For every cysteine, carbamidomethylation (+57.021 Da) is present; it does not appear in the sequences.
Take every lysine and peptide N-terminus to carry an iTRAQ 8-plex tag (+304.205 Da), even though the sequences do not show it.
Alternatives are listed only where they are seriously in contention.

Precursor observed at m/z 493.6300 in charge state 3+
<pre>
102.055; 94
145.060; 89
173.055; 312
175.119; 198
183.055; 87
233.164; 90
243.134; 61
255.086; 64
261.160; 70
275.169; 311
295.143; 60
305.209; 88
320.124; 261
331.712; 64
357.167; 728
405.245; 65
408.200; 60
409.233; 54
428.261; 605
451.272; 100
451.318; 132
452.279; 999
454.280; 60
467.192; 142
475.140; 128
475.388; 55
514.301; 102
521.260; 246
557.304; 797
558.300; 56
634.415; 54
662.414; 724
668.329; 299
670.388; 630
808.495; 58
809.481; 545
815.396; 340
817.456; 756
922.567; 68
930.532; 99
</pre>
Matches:
  FPLFLEGPVR 99%
Mods: only the fixed ones
Explained intensity: 61%
Bond coverage: 7 of 9
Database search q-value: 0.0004
From protein: Uncharacterized protein (PTTT1_LOCUS28740, A0A8J9T804)
Protein positions: 91-100
Neutral mass: 1477.868 Da
Order not shown by the fragments: G7-V9
Interpreted peaks: 452.28 [b1], 557.30 [y5], 817.46 [y7], 662.41 [b3], 670.39 [y6], 428.26 [y4], 809.48 [b4], 175.12 [y1], 514.30 [y9^2], 930.53 [y8], 102.06 [imm E], 233.16 [LF-28 internal], 261.16 [LF internal], 922.57 [b5], 243.13 [LE internal], 409.23 [y7^2], 634.42 [a3]

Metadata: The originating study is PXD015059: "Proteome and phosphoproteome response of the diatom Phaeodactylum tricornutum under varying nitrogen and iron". Sample from Phaeodactylum tricornutum. Recorded for this sample: material: cells. Proteolysis was carried out with trypsin. Spectra were acquired on LTQ Orbitrap Velos.